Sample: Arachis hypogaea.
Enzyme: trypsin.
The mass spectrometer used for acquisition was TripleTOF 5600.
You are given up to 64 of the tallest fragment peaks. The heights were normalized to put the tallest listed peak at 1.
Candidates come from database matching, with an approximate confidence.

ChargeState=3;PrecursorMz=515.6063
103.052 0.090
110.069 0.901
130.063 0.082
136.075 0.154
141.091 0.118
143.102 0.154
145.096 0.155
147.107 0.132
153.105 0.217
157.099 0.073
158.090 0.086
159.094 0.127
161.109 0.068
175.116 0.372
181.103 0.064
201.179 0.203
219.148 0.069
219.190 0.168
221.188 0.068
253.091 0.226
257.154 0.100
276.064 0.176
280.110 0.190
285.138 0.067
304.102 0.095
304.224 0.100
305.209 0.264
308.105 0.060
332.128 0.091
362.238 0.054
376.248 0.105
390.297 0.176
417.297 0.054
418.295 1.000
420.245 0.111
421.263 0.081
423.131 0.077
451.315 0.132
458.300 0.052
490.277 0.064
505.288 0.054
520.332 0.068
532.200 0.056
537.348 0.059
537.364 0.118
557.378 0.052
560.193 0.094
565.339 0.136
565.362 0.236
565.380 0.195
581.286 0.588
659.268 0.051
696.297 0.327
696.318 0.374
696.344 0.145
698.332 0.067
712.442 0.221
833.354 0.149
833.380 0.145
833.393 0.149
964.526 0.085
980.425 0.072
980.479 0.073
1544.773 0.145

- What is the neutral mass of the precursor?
  Applying (m/z − 1.00728) × 3 yields 1543.797 Da.

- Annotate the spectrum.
  y1+ at 175.116 | y3+ at 421.263 | y4+ at 581.286 | y5+ at 696.318 | y6+ at 833.380 | y7+ at 980.425 | b1+ at 418.295 | b2+ at 565.362 | b3+ at 712.442 | b5+ at 964.526 | y1-NH3+ at 158.090 | a1+ at 390.297 | a2+ at 537.364 | internal DC(cam) at 276.064 | internal C(cam)F-CO at 280.110 | internal FH at 285.138 | internal C(cam)F at 308.105 | internal DC(cam)F at 423.131 | internal FHDC(cam) at 560.193 | imm(H) at 110.069

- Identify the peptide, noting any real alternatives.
  (itraq8)-LFFHDC(cam)FVR 99%

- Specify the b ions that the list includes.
  b1, b2, b3 and b5.

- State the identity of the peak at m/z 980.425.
  The peak at m/z 980.425 is the ion y7+, which here means the last 7 residues (FHDCFVR), charge 1+.